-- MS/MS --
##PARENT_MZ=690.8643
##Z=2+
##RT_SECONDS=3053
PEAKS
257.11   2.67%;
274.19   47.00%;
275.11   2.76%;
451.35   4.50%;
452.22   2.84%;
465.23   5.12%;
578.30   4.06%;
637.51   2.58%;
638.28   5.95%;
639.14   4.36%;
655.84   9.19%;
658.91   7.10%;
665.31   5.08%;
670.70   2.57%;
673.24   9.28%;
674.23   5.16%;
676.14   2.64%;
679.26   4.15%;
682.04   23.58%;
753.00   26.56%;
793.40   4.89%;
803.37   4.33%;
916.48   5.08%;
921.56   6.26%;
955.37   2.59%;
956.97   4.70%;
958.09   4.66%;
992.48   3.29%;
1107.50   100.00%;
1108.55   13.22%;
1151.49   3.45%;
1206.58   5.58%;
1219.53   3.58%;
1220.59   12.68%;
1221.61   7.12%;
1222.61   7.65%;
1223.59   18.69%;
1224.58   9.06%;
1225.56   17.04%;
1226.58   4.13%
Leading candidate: (tmtpro)-C(cam)LSQQADVR
How sure: 99%
Mods: a TMTpro tag on the N-terminus and carbamidomethylation on C1; Monoisotopic mass: 1379.7152 Da; Precursor error: -0.8 ppm; Matched intensity: 55%; Organism: Homo sapiens; Measured neutral mass: 1379.714 Da; Residues whose order the peaks leave open: none
Annotated peaks: [(257.11, "y(2)-17"), (274.19, "y(2)"), (465.23, "b(1)"), (578.30, "b(2)"), (665.31, "b(3)"), (682.04, "p-18^2+"), (793.40, "b(4)"), (803.37, "y(7)"), (916.48, "y(8)"), (921.56, "b(5)"), (992.48, "b(6)"), (1107.50, "b(7)"), (1108.55, "b(7) M+1"), (1206.58, "b(8)")]

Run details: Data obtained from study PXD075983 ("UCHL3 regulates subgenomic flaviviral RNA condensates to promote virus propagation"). The specimen is from Homo sapiens. Sample conditions: strain: HEK293; material: streptavidin pulldown of cell lysate; extract: biotinylated proteins (BASU proximity labelling, streptavidin enrichment); mixed conditions: ZIKV sfRNA-BoxB or control RNA motif, Zika virus or mock infection. Digestion protease: trypsin. Instrument = Q Exactive HF; fragmentation = CID. Low-resolution MS/MS; allow 0.5 m/z on fragment masses.